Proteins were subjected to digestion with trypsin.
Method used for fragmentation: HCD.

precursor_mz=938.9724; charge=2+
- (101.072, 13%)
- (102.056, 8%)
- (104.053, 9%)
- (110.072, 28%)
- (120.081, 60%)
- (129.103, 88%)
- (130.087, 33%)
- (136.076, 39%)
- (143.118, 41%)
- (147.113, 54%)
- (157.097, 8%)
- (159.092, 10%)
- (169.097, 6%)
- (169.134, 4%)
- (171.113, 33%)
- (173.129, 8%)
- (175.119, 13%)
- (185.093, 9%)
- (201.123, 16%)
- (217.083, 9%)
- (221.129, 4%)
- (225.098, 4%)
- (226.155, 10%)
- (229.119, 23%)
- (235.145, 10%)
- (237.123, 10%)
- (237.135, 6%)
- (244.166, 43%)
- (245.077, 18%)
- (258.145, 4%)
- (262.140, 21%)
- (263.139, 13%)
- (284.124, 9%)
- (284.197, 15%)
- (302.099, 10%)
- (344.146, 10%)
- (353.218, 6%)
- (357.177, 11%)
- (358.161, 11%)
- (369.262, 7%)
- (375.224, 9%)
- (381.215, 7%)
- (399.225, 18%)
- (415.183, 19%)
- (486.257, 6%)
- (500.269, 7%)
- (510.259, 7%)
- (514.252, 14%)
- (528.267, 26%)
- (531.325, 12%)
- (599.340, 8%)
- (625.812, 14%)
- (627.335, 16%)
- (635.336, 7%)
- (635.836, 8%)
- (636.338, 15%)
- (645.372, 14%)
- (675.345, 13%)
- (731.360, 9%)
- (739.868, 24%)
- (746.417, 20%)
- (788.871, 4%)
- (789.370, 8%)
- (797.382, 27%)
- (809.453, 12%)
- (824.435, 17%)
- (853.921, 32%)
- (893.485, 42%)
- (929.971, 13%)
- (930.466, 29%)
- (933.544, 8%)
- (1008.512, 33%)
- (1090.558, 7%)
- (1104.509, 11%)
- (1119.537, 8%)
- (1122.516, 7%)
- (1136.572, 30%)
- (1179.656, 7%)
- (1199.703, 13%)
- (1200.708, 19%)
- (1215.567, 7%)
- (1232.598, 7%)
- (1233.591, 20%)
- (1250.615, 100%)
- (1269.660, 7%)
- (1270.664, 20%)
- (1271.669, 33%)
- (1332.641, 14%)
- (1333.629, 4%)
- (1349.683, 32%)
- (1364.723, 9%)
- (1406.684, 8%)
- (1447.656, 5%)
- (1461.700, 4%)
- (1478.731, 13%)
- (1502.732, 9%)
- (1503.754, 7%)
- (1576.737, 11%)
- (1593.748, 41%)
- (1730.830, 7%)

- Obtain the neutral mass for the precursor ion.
  1875.930 Da, found by subtracting 1.00728 from the m/z and multiplying the difference by 2.

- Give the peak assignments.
  101.072: imm Q, 102.056: imm E, 120.081: imm F, 129.103: y1-H2O, 130.087: y1-NH3, 143.118: a2, 147.113: y1, 171.113: b2, 201.123: ID-CO internal, 217.083: DE-CO internal, 229.119: ID internal, 245.077: DE internal, 262.140: y2, 284.197: b3, 344.146: DEV internal, 358.161: IDE internal, 375.224: y3, 381.215: b4-H2O, 399.225: b4, 500.269: a5, 510.259: b5-H2O, 528.267: b5, 531.325: y4, 599.340: a6, 625.812: y10++, 627.335: b6, 645.372: y5, 675.345: y11++, 731.360: y12-NH3++, 739.868: y12++, 746.417: y6, 788.871: y13-NH3++, 789.370: y13-NH3++ iso1, 797.382: y13++, 853.921: y14++, 893.485: y7, 929.971: precursor-H2O++, 930.466: precursor-NH3++, 1008.512: y8, 1119.537: y9-NH3, 1136.572: y9, 1233.591: y10-NH3, 1250.615: y10, 1349.683: y11, 1461.700: y12-NH3, 1478.731: y12, 1502.732: b13, 1576.737: y13-NH3, 1593.748: y13, 1730.830: b15

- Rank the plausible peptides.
  #1 GLIDEVNQDFTNRIN[+0.9840]K: 99%

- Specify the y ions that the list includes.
  y1, y2, y3, y4, y5, y6, y7, y8, y9, y10, y11, y12, y13 and y14.

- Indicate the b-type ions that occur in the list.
  b2, b3, b4, b5, b6, b13 and b15.

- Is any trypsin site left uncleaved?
  1 missed, following R13.